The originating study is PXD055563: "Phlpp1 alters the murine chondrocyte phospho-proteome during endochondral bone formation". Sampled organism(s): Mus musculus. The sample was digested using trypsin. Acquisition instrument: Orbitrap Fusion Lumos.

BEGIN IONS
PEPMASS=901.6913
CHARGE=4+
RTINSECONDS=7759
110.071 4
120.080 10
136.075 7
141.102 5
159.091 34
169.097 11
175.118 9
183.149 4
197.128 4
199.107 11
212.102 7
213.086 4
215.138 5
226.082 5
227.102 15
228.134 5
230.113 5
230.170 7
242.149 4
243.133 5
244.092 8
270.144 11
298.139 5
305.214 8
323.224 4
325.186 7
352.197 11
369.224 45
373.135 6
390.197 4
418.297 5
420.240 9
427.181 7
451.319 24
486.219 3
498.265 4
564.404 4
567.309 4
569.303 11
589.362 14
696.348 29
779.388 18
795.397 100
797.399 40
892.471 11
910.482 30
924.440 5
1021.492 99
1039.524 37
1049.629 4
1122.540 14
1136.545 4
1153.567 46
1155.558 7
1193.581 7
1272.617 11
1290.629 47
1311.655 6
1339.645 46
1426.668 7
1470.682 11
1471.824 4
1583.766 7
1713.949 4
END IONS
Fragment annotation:
- Imm-F, 120.080
- int PA-CO, 141.102
- Imm-W, 159.091
- int PA, 169.097
- y1, 175.118
- int TL-H2O, 197.128
- int TP, 199.107
- int QT-H2O, 212.102
- int TL, 215.138
- int EN-H2O, 226.082
- int EP, 227.102
- int LN, 228.134
- int QT, 230.113
- int LQ, 242.149
- int LE, 243.133
- int EN, 244.092
- int PAT, 270.144
- int EPA, 298.139
- whole tag, 305.214
- y3-NH3, 352.197
- y3, 369.224
- int NEE, 373.135
- b1, 420.240
- int EEPA, 427.181
- int LNEE, 486.219
- y4, 498.265
- b2, 567.309
- y5, 569.303
- b3, 696.348
- b4-H2O, 779.388
- y7, 795.397
- b4, 797.399
- b5-H2O, 892.471
- b5, 910.482
- y8, 924.440
- y9, 1021.492
- b6, 1039.524
- y10, 1122.540
- b7-NH3, 1136.545
- b7, 1153.567
- y11, 1193.581
- y12-H2O, 1272.617
- y12, 1290.629
- a8, 1311.655
- b8, 1339.645
First choice: (tmtpro)-DFETLENWM(ox)LQTLNEEPATPEPEAEPPR - 0.80 or (tmtpro)-DFETLENWMLQTLNEEP(ox)ATPEPEAEPPR - 0.10
Neutral mass: 3602.736 Da